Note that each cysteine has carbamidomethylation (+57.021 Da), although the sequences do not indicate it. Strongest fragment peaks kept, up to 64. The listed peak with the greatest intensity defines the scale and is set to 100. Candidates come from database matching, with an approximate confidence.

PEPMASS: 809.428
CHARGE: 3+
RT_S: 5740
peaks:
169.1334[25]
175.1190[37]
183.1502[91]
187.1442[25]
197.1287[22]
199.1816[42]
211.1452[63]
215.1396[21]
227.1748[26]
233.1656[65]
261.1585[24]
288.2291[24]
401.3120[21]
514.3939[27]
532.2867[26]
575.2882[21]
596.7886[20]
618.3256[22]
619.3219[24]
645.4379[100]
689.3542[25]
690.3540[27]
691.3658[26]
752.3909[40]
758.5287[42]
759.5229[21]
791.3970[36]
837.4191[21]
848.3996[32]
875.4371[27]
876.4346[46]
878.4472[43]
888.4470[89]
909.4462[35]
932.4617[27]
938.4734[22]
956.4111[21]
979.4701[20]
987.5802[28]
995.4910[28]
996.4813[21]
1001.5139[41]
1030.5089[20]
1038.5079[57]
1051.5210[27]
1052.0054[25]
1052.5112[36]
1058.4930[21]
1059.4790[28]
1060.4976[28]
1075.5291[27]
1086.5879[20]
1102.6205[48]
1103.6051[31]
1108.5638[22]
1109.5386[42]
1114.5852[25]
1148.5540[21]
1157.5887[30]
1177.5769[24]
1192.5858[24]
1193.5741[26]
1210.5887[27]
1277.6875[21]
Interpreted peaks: 791.3970 [y6]; 888.4470 [y7 +P]; 1001.5139 [y8 +L]; 1277.6875 [y10 +YI]; 1052.0054 [y17^2]; 1108.5638 [y18^2 +L]; 211.1452 [b2 +IP]; 575.2882 [b10^2]; 1148.5540 [y19-NH3^2]; 1030.5089 [b9-H2O]; 183.1502 [a2]; 1052.5112 [y17^2 iso1]
Top hit: IPLGFYYGHTYILPWESELK
Confidence: fairly high
Formula: C120H168N24O30
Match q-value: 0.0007

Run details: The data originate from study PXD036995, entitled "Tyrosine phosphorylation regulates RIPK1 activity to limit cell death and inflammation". The sample originates from Homo sapiens. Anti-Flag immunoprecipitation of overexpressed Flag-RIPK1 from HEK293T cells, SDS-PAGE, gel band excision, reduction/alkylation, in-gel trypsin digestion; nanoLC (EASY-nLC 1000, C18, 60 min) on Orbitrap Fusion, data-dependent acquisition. Conditions of this sample: strain: HEK293T; material: cells; genotype: overexpression of Flag-tagged human RIPK1; treatment: anti-Flag pull-down of Flag-RIPK1; extract: anti-Flag immunoprecipitate, in-gel tryptic digest. The proteins had been digested by trypsin. Instrument = Orbitrap Fusion; fragmentation = HCD.